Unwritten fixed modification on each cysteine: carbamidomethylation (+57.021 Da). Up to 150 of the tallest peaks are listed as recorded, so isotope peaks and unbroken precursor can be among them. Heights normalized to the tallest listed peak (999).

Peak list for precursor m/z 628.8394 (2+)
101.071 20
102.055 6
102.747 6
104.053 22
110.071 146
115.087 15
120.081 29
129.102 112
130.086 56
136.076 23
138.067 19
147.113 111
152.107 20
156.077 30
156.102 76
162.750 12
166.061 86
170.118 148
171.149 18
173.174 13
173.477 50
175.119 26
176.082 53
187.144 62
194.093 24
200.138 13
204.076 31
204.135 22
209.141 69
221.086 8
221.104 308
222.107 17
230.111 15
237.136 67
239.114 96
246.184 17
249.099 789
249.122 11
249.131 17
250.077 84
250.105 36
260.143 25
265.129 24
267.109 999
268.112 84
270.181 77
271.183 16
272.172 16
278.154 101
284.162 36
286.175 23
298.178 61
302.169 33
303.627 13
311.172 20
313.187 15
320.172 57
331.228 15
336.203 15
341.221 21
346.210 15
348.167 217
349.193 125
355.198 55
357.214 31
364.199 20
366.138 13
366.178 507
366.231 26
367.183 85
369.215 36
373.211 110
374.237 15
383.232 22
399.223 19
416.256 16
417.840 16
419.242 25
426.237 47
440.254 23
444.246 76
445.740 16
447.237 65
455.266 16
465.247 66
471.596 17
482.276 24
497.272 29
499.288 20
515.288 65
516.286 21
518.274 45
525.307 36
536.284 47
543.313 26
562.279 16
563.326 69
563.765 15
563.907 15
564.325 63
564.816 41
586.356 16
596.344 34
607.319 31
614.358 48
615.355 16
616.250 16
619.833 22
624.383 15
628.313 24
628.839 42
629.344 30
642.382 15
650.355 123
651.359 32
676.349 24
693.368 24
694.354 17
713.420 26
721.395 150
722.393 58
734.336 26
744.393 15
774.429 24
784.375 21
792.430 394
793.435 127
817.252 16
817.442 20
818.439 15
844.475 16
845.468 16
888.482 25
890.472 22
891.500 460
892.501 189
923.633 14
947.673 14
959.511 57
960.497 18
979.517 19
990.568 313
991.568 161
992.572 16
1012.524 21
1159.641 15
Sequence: EHVVAASK(hib)AMK [90%]
Modifications: hydroxyisobutyrylation on K8
Molecular formula: C54H93N15O17S
Calculated monoisotopic mass: 1255.6595 Da
Intensity explained: 70%
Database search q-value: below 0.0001
Protein: Eukaryotic translation initiation factor 3 subunit C (Eif3c, Q8R1B4)
Position in protein: 733-743
Species: Mus musculus
Order not fixed by the main ion series: E1-H2
Labelled peaks: [(267.109, "b2"), (249.099, "b2-H2O"), (366.178, "b3"), (891.500, "y8"), (792.430, "y7"), (990.568, "y9"), (348.167, "b3-H2O"), (892.501, "y8 isotope"), (991.568, "y9 isotope"), (721.395, "y6"), (110.071, "immonium H"), (793.435, "y7 isotope"), (349.193, "y3"), (650.355, "y5"), (129.102, "y1-H2O"), (147.113, "y1"), (373.211, "ASK(hib) internal"), (278.154, "y2"), (239.114, "a2"), (367.183, "b3 isotope"), (268.112, "b2 isotope"), (270.181, "VVA internal"), (444.246, "AASK(hib) internal"), (209.141, "HV-CO internal"), (563.326, "y4"), (237.136, "HV internal"), (465.247, "b4"), (447.237, "b4-H2O"), (722.393, "y6 isotope"), (130.086, "y1-NH3"), (355.198, "ASK(hib)-H2O internal"), (536.284, "b5"), (518.274, "b5-H2O"), (628.839, "p++"), (284.162, "SK(hib)-H2O internal"), (302.169, "SK(hib) internal"), (651.359, "y5 isotope"), (607.319, "b6"), (629.344, "p++ isotope"), (260.143, "y2-H2O"), (676.349, "b7-H2O"), (286.175, "K(hib)A internal"), (104.053, "immonium M"), (619.833, "p-H2O++"), (890.472, "b8-H2O"), (341.221, "VVAA internal"), (979.517, "b9"), (694.354, "b7"), (271.183, "VVA internal isotope"), (992.572, "y9 2nd isotope"), (445.740, "b8-H2O++"), (336.203, "HVV internal"), (102.055, "a1")]

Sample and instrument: The sample originates from Mus musculus. Enzyme used for proteolysis: trypsin. The mass spectrometer used was Q Exactive Plus, with HCD as the fragmentation method.